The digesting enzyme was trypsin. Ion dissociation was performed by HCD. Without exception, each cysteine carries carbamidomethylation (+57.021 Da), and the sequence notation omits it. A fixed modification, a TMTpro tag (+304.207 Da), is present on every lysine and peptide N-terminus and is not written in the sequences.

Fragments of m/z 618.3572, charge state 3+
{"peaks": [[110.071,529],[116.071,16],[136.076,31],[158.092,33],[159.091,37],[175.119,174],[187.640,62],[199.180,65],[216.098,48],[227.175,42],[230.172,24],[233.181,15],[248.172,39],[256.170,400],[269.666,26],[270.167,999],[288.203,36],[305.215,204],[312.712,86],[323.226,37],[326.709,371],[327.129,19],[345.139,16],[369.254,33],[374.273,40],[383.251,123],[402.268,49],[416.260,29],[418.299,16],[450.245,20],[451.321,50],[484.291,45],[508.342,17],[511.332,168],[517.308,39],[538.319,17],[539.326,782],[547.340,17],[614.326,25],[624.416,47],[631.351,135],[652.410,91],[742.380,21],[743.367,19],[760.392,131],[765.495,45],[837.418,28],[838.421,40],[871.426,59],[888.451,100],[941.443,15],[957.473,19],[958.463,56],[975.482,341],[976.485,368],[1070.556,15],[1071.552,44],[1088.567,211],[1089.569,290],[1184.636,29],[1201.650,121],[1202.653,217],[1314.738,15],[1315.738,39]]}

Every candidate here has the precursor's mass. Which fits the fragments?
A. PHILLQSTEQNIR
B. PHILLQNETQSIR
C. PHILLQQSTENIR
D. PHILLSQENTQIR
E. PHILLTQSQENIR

D: PHILLSQENTQIR.

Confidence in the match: very strong, 99%
Fragment assignments: 110.071 [immonium H]; 158.092 [y1-NH3]; 175.119 [y1]; 199.180 [int(IL-CO)]; 216.098 [int(SQ)]; 227.175 [int(IL)]; 270.167 [b2++]; 288.203 [y2]; 305.215 [whole tag]; 326.709 [b3++]; 327.129 [int(SQE-H2O)]; 345.139 [int(SQE)]; 374.273 [a1]; 383.251 [b4++]; 402.268 [b1]; 416.260 [y3]; 511.332 [a2]; 517.308 [y4]; 539.326 [b2]; 547.340 [b7++]; 614.326 [y5-NH3]; 624.416 [a3]; 631.351 [y5]; 652.410 [b3]; 742.380 [y6-H2O]; 743.367 [y6-NH3]; 760.392 [y6]; 765.495 [b4]; 871.426 [y7-NH3]; 888.451 [y7]; 957.473 [y8-H2O]; 958.463 [y8-NH3]; 975.482 [y8]; 976.485 [y8 M+1]; 1070.556 [y9-H2O]; 1071.552 [y9-NH3]; 1088.567 [y9]; 1184.636 [y10-NH3]; 1201.650 [y10]; 1314.738 [y11]